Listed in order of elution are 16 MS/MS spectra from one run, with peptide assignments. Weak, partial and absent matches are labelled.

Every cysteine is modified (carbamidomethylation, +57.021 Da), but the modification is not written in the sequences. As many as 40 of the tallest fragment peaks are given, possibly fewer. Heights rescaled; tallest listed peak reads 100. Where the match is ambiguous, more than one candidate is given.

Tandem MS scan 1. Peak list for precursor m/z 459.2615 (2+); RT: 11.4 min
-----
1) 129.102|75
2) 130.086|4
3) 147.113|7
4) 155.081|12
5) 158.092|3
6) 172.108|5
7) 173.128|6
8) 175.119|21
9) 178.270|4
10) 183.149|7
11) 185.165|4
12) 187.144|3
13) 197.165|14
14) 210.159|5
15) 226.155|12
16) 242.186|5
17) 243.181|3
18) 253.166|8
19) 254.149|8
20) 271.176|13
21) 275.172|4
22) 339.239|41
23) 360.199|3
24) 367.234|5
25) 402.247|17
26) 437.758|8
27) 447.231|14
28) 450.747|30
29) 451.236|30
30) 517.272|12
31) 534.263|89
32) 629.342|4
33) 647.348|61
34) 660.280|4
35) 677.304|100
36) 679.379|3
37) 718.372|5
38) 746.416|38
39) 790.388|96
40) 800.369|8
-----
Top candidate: [+43.0058]-KVISSANR [probable, 90%]
Mods: carbamylation on the N-terminus
Monoisotopic mass: 916.5090 Da
Backbone bonds with an ion: 6 of 7
Observed mass: 916.508 Da
Annotation:
534.263 → y5
647.348 → y6
746.416 → y7
450.747 → precursor-NH3^2
175.119 → y1
447.231 → y4
271.176 → b2
253.166 → b2-H2O
254.149 → b2-NH3
172.108 → b1
367.234 → b3-NH3
629.342 → y6-H2O
158.092 → y1-NH3
243.181 → a2
360.199 → y3

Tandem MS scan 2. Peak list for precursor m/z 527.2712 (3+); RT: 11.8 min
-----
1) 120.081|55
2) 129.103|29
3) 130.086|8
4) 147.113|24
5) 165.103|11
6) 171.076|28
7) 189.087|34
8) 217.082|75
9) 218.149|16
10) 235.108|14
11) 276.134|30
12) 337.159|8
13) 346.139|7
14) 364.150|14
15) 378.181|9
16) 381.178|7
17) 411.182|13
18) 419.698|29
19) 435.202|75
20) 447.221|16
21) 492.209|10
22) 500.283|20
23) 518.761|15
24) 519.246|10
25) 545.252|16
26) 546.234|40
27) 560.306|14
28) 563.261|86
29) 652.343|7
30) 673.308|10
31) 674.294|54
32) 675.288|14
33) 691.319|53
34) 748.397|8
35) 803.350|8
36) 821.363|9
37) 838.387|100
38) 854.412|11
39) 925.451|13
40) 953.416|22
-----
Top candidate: AEKKGDEYVIN[+0.9840]GQK [possible, 50%] / AEKKGDEYVINGQ[+0.9840]K [unlikely, 5%] / something else [possible, 45%]
Observed mass: 1578.792 Da
Annotation (first sequence):
129.103 → y1-H2O
147.113 → y1
447.221 → y4
560.306 → y5
130.086 → y1-NH3

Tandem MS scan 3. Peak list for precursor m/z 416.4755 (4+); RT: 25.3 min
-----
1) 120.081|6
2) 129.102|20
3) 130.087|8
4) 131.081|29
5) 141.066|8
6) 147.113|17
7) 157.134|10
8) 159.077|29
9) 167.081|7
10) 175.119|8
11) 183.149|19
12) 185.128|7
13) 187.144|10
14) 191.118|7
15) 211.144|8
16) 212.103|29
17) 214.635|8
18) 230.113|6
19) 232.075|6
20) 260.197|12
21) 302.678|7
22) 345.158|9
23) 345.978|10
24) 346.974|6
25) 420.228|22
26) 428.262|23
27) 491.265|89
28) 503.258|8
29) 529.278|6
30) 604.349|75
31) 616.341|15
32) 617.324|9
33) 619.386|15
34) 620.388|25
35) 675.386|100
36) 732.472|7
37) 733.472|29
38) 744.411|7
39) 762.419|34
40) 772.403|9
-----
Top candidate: not identified
Observed mass: 1661.873 Da

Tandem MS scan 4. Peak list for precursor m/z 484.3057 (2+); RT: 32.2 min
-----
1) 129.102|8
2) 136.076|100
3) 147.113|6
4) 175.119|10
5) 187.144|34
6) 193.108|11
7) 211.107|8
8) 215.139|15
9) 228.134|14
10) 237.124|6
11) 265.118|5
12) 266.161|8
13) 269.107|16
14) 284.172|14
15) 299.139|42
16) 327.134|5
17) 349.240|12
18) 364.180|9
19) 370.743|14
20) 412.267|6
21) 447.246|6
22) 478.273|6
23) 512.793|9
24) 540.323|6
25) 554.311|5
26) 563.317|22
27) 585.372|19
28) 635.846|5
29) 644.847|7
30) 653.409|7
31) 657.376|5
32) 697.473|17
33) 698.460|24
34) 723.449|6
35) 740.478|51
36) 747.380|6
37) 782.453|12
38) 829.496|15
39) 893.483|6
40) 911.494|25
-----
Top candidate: unknown
Observed mass: 966.597 Da

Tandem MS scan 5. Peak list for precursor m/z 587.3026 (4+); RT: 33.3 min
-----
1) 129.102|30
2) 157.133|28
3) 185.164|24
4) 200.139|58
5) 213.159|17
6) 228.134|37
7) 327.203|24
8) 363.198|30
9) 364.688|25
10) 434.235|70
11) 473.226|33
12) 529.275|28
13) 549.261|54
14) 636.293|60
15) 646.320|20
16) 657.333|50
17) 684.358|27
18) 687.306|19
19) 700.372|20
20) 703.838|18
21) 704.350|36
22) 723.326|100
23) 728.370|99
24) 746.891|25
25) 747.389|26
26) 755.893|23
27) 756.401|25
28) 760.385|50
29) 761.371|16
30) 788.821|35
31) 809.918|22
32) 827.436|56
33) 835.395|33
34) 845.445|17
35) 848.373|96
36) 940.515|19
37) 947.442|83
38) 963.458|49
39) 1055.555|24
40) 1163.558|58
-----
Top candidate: AREATQAVLDKPETLSSDASTR [confident, 99%]
Mods: none
Monoisotopic mass: 2345.1823 Da
Backbone bonds with an ion: 13 of 21
Observed mass: 2345.181 Da
Annotation:
723.326 → y7
728.370 → b7
434.235 → y4
636.293 → y6
1163.558 → y11
827.436 → b8
549.261 → y5
760.385 → y14^2
657.333 → b6
363.198 → y3
529.275 → b5
747.389 → b14-NH3^2
364.688 → b7^2
746.891 → b14-H2O^2
756.401 → b14^2 13C
1055.555 → b10
185.164 → VL-CO internal
755.893 → b14^2
809.918 → y15^2
646.320 → y12^2
700.372 → a7
940.515 → b9
703.838 → y13^2
213.159 → VL internal
845.445 → y16^2

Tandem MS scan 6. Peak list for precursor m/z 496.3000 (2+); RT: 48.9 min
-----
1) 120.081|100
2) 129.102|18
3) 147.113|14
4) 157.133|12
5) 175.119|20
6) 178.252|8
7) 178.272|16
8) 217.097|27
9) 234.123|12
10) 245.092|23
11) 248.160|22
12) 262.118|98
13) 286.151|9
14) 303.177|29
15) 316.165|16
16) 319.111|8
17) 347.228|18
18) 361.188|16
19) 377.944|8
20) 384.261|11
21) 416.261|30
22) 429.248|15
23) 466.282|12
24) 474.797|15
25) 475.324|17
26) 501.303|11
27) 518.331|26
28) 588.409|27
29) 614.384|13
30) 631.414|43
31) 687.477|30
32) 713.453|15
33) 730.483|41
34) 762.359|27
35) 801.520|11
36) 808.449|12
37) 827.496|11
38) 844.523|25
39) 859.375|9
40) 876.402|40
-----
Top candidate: FNVLK[+43.0058]VTK [probable, 90%]
Mods: carbamylation on K5
Monoisotopic mass: 990.5862 Da
Backbone bonds with an ion: 7 of 7
Observed mass: 990.585 Da
Annotation:
120.081 → immonium F
262.118 → b2
631.414 → y5
730.483 → y6
518.331 → y4
844.523 → y7
245.092 → b2-NH3
248.160 → y2
347.228 → y3
129.102 → y1-H2O
361.188 → b3
713.453 → y6-NH3
147.113 → y1
614.384 → y5-NH3
234.123 → a2
501.303 → y4-NH3
384.261 → VLK[+43.0058] internal
827.496 → y7-NH3

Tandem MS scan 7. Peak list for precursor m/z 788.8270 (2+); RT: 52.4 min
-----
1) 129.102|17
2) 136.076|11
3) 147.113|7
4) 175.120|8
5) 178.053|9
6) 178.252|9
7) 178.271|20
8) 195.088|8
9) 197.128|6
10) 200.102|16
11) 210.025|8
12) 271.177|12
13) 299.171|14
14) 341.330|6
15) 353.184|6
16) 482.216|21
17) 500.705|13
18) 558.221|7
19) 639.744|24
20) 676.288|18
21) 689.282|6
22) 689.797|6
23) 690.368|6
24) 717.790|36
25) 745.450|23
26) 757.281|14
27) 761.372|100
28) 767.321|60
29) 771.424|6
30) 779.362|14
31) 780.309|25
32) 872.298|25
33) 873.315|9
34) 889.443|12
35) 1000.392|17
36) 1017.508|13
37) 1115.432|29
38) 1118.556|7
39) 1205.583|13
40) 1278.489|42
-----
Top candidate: [+43.0058]-VGVYDKDCDCFR [probable, 85%] / something else [unlikely, 15%]
Mods: carbamylation on the N-terminus
Monoisotopic mass: 1575.6446 Da
Backbone bonds with an ion: 9 of 11
Observed mass: 1575.639 Da
Annotation:
1278.489 → y9
717.790 → y11^2
1115.432 → y8
780.309 → precursor-NH3^2
872.298 → y6
639.744 → y9^2
482.216 → y3
1000.392 → y7
200.102 → b2
299.171 → b3
757.281 → y5
500.705 → y7^2
271.177 → a3
136.076 → immonium Y
175.120 → y1
558.221 → y8^2
689.282 → y10^2
353.184 → b6^2

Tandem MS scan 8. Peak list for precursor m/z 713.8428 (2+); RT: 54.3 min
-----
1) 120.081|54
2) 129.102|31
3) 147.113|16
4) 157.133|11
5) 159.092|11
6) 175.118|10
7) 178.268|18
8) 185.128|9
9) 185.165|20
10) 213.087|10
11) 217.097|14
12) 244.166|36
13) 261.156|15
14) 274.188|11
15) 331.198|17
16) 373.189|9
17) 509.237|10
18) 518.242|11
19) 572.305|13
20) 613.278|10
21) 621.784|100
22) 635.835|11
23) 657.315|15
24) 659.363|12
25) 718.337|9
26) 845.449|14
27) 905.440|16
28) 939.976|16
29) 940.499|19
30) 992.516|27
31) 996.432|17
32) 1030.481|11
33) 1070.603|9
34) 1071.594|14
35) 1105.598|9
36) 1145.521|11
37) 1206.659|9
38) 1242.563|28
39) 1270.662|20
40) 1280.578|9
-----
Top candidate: LAPDYDALDVANK + a sodium ion in place of a proton (+21.982 Da) (site open) [probable, 90%]
Observed mass: 1425.671 Da
Annotation:
621.784 → y11^2
129.102 → y1-H2O
1242.563 → y11
996.432 → b9
147.113 → y1
261.156 → y2
157.133 → a2
1030.481 → y9
613.278 → y11-NH3^2
1280.578 → b12
185.128 → b2

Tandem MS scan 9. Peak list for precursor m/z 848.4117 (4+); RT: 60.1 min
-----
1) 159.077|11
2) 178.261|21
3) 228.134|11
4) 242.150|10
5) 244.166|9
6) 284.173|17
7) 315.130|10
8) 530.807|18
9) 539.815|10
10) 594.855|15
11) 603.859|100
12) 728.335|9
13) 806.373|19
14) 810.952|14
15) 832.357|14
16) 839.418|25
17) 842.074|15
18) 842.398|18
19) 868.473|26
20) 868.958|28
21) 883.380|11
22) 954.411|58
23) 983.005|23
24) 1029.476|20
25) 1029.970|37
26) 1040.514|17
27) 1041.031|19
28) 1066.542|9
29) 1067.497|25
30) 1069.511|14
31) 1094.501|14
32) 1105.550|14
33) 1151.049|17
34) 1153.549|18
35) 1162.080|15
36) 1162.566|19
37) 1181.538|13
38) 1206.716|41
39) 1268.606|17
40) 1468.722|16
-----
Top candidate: DAQMVHSNALNEDTQDELGDPRLEKLWHK as its M+1 isotope [probable, 90%]
Mods: none
Monoisotopic mass: 3388.6106 Da
Backbone bonds with an ion: 11 of 28
Observed mass: 3389.618 Da (M+1 peak)
Annotation:
603.859 → y9^2
954.411 → b9
1206.716 → y9
868.473 → y14^2
1067.497 → b10
983.005 → y16^2
1153.549 → y19-NH3^2
1040.514 → y17^2
284.173 → y2
1162.080 → y19^2
594.855 → y9-H2O^2
810.952 → y13^2
1181.538 → b11
159.077 → a2
228.134 → LN internal
883.380 → b8
315.130 → b3

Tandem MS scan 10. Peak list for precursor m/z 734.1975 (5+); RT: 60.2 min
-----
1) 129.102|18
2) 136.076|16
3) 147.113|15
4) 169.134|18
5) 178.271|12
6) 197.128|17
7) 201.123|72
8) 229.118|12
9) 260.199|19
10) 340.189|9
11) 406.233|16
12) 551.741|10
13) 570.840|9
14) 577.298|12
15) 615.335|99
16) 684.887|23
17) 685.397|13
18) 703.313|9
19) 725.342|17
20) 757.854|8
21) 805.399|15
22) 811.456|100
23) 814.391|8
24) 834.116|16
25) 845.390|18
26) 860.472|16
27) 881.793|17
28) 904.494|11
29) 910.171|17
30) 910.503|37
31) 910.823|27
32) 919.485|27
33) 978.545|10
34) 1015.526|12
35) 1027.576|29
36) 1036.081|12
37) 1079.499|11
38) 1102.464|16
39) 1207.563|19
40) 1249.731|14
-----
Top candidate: DIDVVRPNIVKHPLTQEVKECDGIVPVPLEEK as its M+1 isotope [probable, 90%]
Mods: only the fixed ones
Monoisotopic mass: 3664.9498 Da
Backbone bonds with an ion: 8 of 31
Observed mass: 3665.951 Da (M+1 peak)
Annotation:
811.456 → y7
615.335 → y5
201.123 → a2
1027.576 → b18^2
919.485 → b24^3
684.887 → b12-H2O^2
169.134 → VP-CO internal
129.102 → y1-H2O
881.793 → b23^3
197.128 → VP internal
406.233 → y7^2
147.113 → y1
1249.731 → b11
229.118 → b2
340.189 → PLE internal

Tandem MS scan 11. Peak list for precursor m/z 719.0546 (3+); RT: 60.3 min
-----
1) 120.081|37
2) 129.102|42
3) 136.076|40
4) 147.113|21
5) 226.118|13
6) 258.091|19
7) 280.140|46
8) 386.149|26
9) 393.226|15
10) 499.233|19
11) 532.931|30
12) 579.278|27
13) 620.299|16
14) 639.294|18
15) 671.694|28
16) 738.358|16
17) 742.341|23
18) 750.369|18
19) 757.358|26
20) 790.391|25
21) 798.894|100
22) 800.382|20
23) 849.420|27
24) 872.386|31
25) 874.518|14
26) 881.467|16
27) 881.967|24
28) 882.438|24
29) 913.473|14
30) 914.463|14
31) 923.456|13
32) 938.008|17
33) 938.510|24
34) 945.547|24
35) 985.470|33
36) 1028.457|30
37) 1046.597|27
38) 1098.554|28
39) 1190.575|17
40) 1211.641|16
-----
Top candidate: AAHLMDVAGNKTAALDIAMIK as its M+1 isotope [probable, 90%]
Mods: none
Monoisotopic mass: 2153.1337 Da
Backbone bonds with an ion: 9 of 20
Observed mass: 2154.142 Da (M+1 peak)
Annotation:
280.140 → b3
129.102 → y1-H2O
1046.597 → y10
790.391 → b16^2
881.967 → y17^2 13C
945.547 → y9
938.510 → y18^2 13C
147.113 → y1
639.294 → b6
938.008 → y18^2
881.467 → y17^2
738.358 → b7
393.226 → b4
874.518 → y8

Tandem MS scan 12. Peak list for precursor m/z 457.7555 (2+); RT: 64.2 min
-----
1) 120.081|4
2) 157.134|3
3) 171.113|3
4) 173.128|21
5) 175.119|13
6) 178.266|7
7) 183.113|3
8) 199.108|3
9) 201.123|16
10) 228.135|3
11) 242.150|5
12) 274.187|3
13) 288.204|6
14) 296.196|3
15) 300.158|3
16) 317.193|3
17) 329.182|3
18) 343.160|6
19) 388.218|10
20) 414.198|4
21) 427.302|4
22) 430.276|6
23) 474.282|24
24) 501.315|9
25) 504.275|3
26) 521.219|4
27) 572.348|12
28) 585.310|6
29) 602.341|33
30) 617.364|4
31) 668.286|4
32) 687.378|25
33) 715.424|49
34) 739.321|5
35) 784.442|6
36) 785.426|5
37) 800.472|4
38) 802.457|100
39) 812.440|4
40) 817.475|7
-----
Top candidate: [+43.0058]-AIDAALAAR [probable, 90%]
Mods: carbamylation on the N-terminus
Monoisotopic mass: 913.4981 Da
Backbone bonds with an ion: 7 of 8
Observed mass: 913.496 Da
Annotation:
687.378 → y7
175.119 → y1
572.348 → y6
501.315 → y5
430.276 → y4
343.160 → b3
800.472 → y8
414.198 → b4
317.193 → y3
228.135 → b2

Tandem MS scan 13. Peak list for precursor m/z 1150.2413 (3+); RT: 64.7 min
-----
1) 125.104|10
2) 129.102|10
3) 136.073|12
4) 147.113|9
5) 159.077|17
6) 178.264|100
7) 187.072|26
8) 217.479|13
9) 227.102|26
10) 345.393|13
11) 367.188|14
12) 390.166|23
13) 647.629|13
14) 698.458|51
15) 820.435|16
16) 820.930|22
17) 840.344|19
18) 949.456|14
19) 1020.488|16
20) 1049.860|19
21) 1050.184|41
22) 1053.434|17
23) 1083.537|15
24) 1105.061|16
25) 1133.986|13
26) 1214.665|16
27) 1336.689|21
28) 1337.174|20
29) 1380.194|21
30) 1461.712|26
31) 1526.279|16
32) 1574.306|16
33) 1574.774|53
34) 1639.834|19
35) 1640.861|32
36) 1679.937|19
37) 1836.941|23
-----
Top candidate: DALPEYSTFDVN[+0.9840]MKPVPQEACQEVPVNKLK as its M+1 isotope [possible, 45%] / DALPEYSTFDVNMKPVPQ[+0.9840]EACQEVPVNKLK as its M+1 isotope [possible, 40%] / something else [unlikely, 15%]
Observed mass: 3447.702 Da (M+1 peak)
Annotation (first sequence):
1574.774 → y27^2
698.458 → y6
1050.184 → y27^3
187.072 → b2
1461.712 → y25^2
390.166 → PEY internal
820.930 → y14^2 13C
1380.194 → y24^2
1336.689 → y23^2
1639.834 → y14
159.077 → a2
1214.665 → y10
820.435 → y14^2
136.073 → immonium Y
129.102 → y1-H2O
147.113 → y1

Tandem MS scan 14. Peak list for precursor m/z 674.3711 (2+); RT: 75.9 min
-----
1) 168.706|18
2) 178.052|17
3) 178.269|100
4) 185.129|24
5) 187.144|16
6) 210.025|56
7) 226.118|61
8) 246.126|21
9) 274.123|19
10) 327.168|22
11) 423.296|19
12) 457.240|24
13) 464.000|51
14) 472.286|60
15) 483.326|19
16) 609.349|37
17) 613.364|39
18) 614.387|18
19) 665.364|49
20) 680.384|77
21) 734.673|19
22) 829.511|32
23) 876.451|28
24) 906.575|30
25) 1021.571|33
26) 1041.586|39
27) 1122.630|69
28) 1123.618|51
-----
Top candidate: PQTDLLAHPSIR [probable, 85%] / something else [unlikely, 15%]
Mods: none
Monoisotopic mass: 1346.7306 Da
Backbone bonds with an ion: 5 of 11
Observed mass: 1346.728 Da
Annotation:
680.384 → y6
1122.630 → y10
226.118 → b2
472.286 → y4
665.364 → precursor-H2O^2
609.349 → y5
1021.571 → y9
876.451 → b8
185.129 → LA internal
327.168 → b3

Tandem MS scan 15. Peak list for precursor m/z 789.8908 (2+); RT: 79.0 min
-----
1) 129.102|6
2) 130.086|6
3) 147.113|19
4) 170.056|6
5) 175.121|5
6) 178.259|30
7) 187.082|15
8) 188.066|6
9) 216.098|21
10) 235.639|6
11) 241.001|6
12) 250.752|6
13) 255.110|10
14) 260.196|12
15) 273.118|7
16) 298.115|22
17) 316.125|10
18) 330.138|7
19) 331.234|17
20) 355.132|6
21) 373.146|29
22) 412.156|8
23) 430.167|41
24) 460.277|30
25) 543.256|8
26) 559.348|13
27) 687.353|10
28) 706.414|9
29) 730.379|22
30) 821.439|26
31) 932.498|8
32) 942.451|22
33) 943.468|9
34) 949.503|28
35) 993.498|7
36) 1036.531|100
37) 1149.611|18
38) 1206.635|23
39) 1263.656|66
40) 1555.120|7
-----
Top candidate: [+43.0058]-GSQGGLSQDFVEALK [probable, 85%] / something else [unlikely, 15%]
Mods: carbamylation on the N-terminus
Monoisotopic mass: 1577.7686 Da
Backbone bonds with an ion: 13 of 14
Observed mass: 1577.767 Da
Annotation:
1036.531 → y9
1263.656 → y12
430.167 → b5
460.277 → y4
373.146 → b4
949.503 → y8
821.439 → y7
1206.635 → y11
298.115 → b3-H2O
216.098 → SQ internal
147.113 → y1
1149.611 → y10
331.234 → y3
559.348 → y5
260.196 → y2
316.125 → b3
255.110 → SQG-H2O internal
687.353 → y13-H2O^2
706.414 → y6
412.156 → b5-H2O
543.256 → b6
330.138 → SQGG internal
273.118 → SQG internal
129.102 → y1-H2O
170.056 → b2-H2O
355.132 → b4-H2O
188.066 → b2
130.086 → y1-NH3

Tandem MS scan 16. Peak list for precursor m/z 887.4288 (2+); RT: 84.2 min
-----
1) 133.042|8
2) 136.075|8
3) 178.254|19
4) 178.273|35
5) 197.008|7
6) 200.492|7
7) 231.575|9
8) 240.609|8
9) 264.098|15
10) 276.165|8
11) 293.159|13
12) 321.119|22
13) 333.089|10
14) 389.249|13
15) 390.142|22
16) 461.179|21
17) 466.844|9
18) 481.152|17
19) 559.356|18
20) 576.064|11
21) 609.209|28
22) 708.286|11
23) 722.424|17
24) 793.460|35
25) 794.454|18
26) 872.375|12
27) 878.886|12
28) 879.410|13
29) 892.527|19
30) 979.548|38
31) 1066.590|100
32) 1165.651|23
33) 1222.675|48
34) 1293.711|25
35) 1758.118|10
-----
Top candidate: [+43.0058]-GYGCAGVSSVAYGLLTR [probable, 85%] / something else [unlikely, 15%]
Mods: carbamylation on the N-terminus
Monoisotopic mass: 1772.8516 Da
Backbone bonds with an ion: 13 of 16
Observed mass: 1772.843 Da
Annotation:
1066.590 → y10
1222.675 → y12
979.548 → y9
793.460 → y7
609.209 → b6
1293.711 → y13
1165.651 → y11
321.119 → b3
892.527 → y8
559.356 → y5
722.424 → y6
481.152 → b4
264.098 → b2
389.249 → y3
708.286 → b7
133.042 → immonium C(cam)
276.165 → y2
136.075 → immonium Y

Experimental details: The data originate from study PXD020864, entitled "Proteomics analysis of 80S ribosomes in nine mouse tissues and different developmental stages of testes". organism=Mus musculus. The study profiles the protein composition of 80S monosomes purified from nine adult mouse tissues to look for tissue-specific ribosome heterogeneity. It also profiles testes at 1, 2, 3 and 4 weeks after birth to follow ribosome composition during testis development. The sample: material: kidney; time: adult; extract: 80S ribosome (monosome) proteins. The proteins had been digested by trypsin. Instrument: Orbitrap Fusion Lumos; fragmentation: HCD.